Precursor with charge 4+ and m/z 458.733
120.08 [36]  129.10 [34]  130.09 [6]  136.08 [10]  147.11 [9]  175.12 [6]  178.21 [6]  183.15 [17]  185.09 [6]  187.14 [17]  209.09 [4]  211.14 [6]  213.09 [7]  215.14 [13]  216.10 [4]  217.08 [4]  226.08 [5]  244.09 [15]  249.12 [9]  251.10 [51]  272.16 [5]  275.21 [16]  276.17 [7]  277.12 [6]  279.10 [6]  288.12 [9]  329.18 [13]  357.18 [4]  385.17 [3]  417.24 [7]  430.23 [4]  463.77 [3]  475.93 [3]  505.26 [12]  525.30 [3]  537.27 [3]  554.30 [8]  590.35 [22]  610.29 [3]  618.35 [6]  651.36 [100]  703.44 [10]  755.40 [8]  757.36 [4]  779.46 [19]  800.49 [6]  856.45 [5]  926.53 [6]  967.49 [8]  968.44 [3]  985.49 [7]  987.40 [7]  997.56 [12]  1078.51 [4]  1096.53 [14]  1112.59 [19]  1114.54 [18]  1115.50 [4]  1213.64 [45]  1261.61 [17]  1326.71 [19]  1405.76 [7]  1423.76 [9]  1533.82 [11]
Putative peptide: TLNEIFEETHLN[+0.9840]DKK
Posterior probability: 0.95
Close rivals: none found
Molecular formula: C80H126N20O29
Monoisotopic mass: 1830.9000 Da
Cleavages seen: 11 of 14
Protein match: Glutathione synthetase (LOC113494305, A0A7E5VJC9)
Species: Trichoplusia ni
Neutral mass: 1830.903 Da
Ion assignments: 120.08: immonium F, 129.10: y_1-18, 130.09: y_1-17, 147.11: y_1, 187.14: a_2, 215.14: b_2, 275.21: y_2, 329.18: b_3, 357.18: internal-LNE, 505.26: y_4, 618.35: y_5, 755.40: y_6, 856.45: y_7, 967.49: y_8-18, 985.49: y_8, 1096.53: y_9-18, 1114.54: y_9, 1261.61: y_10

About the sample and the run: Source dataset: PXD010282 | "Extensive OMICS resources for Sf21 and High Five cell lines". Species listed for the study: Spodoptera frugiperda and Trichoplusia ni. Conditions of this sample: strain: High Five; material: cells; extract: tryptic peptides, high pH reversed-phase prefractionated; method: MaxQuant Andromeda peak list, HCD FTMS. Digested with trypsin. The software merged each recognised isotope cluster into one peak at charge 1.